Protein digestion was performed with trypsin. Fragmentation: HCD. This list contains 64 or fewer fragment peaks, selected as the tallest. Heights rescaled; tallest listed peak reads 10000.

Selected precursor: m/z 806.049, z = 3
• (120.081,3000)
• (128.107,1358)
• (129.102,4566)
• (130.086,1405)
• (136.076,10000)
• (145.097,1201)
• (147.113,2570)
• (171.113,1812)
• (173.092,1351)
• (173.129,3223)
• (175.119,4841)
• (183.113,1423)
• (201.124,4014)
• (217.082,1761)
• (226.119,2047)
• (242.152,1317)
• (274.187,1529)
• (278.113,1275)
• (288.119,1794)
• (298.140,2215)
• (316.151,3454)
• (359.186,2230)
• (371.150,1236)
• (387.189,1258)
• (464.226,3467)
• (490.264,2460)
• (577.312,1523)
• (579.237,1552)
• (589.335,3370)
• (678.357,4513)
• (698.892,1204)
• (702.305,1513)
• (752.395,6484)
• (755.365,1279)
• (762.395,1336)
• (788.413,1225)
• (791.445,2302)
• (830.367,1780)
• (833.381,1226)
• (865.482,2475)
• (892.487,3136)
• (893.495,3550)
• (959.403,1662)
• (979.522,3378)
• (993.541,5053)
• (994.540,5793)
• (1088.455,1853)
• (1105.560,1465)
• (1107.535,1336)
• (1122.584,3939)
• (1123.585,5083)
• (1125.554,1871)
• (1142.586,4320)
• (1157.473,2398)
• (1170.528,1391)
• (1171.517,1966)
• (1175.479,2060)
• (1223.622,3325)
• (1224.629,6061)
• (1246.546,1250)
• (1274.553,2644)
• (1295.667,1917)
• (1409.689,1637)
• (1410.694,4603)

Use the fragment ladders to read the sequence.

Precursor at m/z 806.049 and 3+, hence neutral mass 2415.125 Da.

For the y series, read from the C-terminus and start from water plus a proton (19.018):
y1 175.119: +156.101 = R
y2 274.187: +99.068 = V
y4 490.264: +216.077 = perhaps C + L/I, or D + T, or E + S (order unknown)
y5 589.335: +99.071 = V
y6 752.395: +163.060 = Y
y7 865.482: +113.087 = L/I
y8 979.522: +114.040 = N
y9 1142.586: +163.064 = Y
MH+ exceeds the last y ion by 1273.55, corresponding to a stretch of undetermined residues

b series, read from the N-terminus, beginning at a proton (1.007):
b? 288.119: +287.112 = perhaps T + W (order unknown)
b? 702.305: +414.186 = a stretch of undetermined residues
b? 830.367: +128.062 = Q
b? 959.403: +129.036 = E
b? 1088.455: +129.052 = E
b? 1175.479: +87.024 = S
b? 1274.553: +99.074 = V

Result: {287.112}{414.186}QEESVYNLYV{216.077}VR, incomplete where a mass is shown. Mass does not tell L from I, so L stands for either.

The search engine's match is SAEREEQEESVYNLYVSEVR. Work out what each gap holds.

SAE weighs 287.112, for the gap of 287.112.
REE weighs 414.186, for the gap of 414.186.
SE weighs 216.075, for the gap of 216.077.
The peptide's calculated mass is 2415.119 Da.

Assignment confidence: near certain, 99%
Peaks accounted for: imm Y 136.076, y1 175.119, y2 274.187, b3 288.119, ESV-18 internal 298.140, ESV internal 316.151, y4 490.264, b10-18^2 579.237, y5 589.335, b6 702.305, y6 752.395, b7 830.367, y7 865.482, b8 959.403, y8 979.522, b9 1088.455, y9-17 1125.554, y9 1142.586, b10-18 1157.473, b10 1175.479, y10-17 1224.629, b11 1274.553